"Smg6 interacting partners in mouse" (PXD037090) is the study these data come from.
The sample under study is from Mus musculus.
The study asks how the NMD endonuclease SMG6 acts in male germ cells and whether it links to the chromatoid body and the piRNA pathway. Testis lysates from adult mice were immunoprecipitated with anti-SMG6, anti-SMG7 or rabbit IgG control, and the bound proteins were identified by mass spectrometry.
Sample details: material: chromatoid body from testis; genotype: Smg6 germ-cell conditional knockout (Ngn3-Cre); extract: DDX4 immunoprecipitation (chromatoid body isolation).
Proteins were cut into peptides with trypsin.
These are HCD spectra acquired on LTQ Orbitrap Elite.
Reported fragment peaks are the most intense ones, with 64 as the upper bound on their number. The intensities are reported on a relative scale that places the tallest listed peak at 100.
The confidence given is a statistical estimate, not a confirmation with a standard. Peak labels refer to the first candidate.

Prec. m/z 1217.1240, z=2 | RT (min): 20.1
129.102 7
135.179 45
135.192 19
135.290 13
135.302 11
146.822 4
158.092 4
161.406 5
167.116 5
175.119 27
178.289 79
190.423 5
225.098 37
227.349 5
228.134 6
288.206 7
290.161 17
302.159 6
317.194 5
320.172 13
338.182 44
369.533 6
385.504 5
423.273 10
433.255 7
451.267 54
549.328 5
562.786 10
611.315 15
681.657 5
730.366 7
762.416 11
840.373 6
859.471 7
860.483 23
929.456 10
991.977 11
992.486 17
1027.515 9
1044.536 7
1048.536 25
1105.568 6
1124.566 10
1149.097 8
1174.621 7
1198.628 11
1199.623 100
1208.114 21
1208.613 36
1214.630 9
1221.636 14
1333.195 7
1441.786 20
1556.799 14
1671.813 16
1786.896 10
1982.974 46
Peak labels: 158.092 = y1-NH3+ | 175.119 = y1+ | 225.098 = b2+ | 228.134 = internal IN | 288.206 = y2+ | 320.172 = b3-H2O+ | 338.182 = b3+ | 423.273 = a4+ | 433.255 = b4-H2O+ | 451.267 = b4+ | 762.416 = b7+ | 991.977 = y17++ | 992.486 = b9+ | 1027.515 = y8-NH3+ | 1044.536 = y8+ | 1048.536 = y18++ | 1105.568 = b10+ | 1208.114 = precursor-H2O++ | 1208.613 = precursor-NH3++ | 1214.630 = y10+ | 1441.786 = y12+ | 1556.799 = y13+ | 1671.813 = y14+ | 1982.974 = y17+
Potential peptides: {"HSILPVDDDINGLNEEQKQLR": 0.99}
Modifications: none
Precursor error: +1.6 ppm
Share of listed intensity explained: 48%
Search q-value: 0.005
Source protein: Isovaleryl-CoA dehydrogenase, mitochondrial (Ivd, Q9JHI5)
Position in protein: 31-51
Protein's organism: Mus musculus
Measured neutral mass: 2432.233 Da
Order not fixed by the main ion series: H1-S2, P5-D7, G12-L13, N14-Q19